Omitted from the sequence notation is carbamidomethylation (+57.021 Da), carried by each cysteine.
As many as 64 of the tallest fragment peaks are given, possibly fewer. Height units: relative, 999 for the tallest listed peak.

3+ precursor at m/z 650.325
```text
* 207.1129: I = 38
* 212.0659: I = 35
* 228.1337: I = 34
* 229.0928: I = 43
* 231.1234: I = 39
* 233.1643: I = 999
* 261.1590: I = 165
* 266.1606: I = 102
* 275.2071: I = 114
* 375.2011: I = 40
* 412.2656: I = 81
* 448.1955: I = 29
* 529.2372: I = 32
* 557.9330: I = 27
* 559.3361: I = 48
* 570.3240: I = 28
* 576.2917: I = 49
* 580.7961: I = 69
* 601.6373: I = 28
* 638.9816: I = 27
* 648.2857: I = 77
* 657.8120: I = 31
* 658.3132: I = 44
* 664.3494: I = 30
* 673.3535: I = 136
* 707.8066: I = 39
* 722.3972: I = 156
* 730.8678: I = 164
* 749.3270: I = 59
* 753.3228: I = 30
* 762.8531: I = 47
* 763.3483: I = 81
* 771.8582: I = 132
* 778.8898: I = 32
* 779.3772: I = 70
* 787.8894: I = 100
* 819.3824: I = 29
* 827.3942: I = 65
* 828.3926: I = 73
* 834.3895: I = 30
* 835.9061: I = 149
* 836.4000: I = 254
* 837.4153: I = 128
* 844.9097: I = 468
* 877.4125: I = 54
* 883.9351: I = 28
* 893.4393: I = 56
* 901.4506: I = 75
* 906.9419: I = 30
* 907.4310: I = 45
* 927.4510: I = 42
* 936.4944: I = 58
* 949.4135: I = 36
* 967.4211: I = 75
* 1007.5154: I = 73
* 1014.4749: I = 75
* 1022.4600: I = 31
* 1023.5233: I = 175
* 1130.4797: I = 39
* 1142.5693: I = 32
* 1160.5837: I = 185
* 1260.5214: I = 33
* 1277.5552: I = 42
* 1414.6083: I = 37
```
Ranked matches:
#1 FINNN[Deamidated]GKHSVDYFHKK: 0.98
Intensity explained: 68%; Bonds covered: 12 of 15; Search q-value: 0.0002; From protein: succinate dehydrogenase (Fjoh_0676, A5FM52); Precursor neutral mass: 1947.953 Da
Assignments: int(IN) at 228.1337, int(NN) at 229.0928, a2 at 233.1643, b2 at 261.1590, int(KH) at 266.1606, y2 at 275.2071, b3 at 375.2011, y3 at 412.2656, int(YFH) at 448.1955, y4 at 559.3361, int(YFHK) at 576.2917, y9 2+ at 580.7961, y11-H2O 2+ at 664.3494, y11 2+ at 673.3535, y5 at 722.3972, y12 2+ at 730.8678, y13-H2O 2+ at 778.8898, y13-NH3 2+ at 779.3772, y13 2+ at 787.8894, y14-H2O 2+ at 835.9061, y14-NH3 2+ at 836.4000, y14 2+ at 844.9097, y15 2+ at 901.4506, y7 at 936.4944, y8 at 1023.5233, y9-H2O at 1142.5693, y9 at 1160.5837

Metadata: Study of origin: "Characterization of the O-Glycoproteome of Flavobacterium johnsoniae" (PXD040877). Sample: Flavobacterium johnsoniae UW101. Experimental condition: strain: UW101; extract: SDS-PAGE gel bands, trypsin digest. Peptides were generated by digestion with trypsin. Spectra from Orbitrap Fusion Lumos.